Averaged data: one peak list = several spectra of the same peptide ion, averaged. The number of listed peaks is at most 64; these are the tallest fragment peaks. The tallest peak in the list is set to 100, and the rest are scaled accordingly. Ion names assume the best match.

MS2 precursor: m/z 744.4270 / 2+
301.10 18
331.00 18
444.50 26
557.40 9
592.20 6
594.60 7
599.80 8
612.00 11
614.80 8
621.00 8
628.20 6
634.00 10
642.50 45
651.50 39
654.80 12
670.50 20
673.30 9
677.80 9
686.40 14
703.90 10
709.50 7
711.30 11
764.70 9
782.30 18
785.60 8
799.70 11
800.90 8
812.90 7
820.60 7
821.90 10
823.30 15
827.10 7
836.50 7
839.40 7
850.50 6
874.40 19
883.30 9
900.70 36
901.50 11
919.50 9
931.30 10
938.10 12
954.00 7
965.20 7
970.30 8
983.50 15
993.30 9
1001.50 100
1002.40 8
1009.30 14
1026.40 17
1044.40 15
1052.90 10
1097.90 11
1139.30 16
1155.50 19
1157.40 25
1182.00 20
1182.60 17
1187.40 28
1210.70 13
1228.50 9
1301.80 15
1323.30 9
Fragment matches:
- y3 +ALK, 331.00
- y5 +LL, 557.40
- y6 +L, 670.50
- y8 +TE, 900.70
- y9 +T, 1001.50
- y10 +W, 1187.40
- y10++, 594.60
- y11 +N, 1301.80
- y11++, 651.50
- b3 +SVN, 301.10
- b8, 931.30
- b9 +L, 1044.40
- b10 +L, 1157.40
- b11 +A, 1228.50
- y9-H2O, 983.50
- y11-H2O++, 642.50
- b9-H2O, 1026.40
- b11-H2O, 1210.70
- y9 isotope, 1002.40
Suggested sequence: SVNWTTELLLALK (confidence 99%)
Theoretical neutral mass: 1486.8395 Da
Source protein: Queuine tRNA-ribosyltransferase accessory subunit 2 (qtr2, O14096)
Taxon: Schizosaccharomyces pombe

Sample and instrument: The biological source of the sample is Schizosaccharomyces pombe. Fragmentation was done with CID. Low-resolution MS/MS; allow 0.5 m/z on fragment masses.